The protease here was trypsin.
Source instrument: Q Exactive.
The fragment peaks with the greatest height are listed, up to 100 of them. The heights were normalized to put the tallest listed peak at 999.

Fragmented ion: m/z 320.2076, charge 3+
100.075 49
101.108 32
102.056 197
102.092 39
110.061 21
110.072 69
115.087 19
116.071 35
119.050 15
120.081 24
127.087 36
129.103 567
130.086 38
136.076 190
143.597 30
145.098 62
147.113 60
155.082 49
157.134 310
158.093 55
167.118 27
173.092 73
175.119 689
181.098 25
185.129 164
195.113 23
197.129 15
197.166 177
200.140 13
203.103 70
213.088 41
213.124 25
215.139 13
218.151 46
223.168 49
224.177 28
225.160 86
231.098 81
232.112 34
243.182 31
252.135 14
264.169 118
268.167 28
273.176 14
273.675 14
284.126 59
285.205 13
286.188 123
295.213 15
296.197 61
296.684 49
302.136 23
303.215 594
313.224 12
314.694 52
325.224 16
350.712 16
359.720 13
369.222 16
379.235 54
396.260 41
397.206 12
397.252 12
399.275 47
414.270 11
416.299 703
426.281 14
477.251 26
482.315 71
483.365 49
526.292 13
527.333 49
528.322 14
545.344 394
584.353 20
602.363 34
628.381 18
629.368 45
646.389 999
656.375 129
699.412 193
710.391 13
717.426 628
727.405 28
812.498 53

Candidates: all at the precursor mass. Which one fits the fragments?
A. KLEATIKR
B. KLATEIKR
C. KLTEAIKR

Candidate B: KLATEIKR.

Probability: 0.99
Annotation: 175.119 is y1 | 303.215 is y2 | 416.299 is y3 | 545.344 is y4 | 273.176 is y4^2 | 646.389 is y5 | 717.426 is y6 | 313.224 is b3 | 414.270 is b4 | 158.093 is y1-17 | 285.205 is y2-18 | 286.188 is y2-17 | 143.597 is y2-17^2 | 399.275 is y3-17 | 200.140 is y3-17^2 | 527.333 is y4-18 | 264.169 is y4-18^2 | 628.381 is y5-18 | 629.368 is y5-17 | 314.694 is y5-18^2 | 699.412 is y6-18 | 812.498 is y7-18 | 224.177 is b2-18 | 225.160 is b2-17 | 295.213 is b3-18 | 296.197 is b3-17 | 396.260 is b4-18 | 526.292 is b5-17 | 101.108 is a1 | 145.098 is int. AT-28 | 155.082 is int. AT-18 | 157.134 is int. LA-28 | 173.092 is int. AT | 185.129 is int. LA | 203.103 is int. TE-28 | 213.088 is int. TE-18 | 231.098 is int. TE | 284.126 is int. ATE-18 | 302.136 is int. ATE | 102.056 is immonium E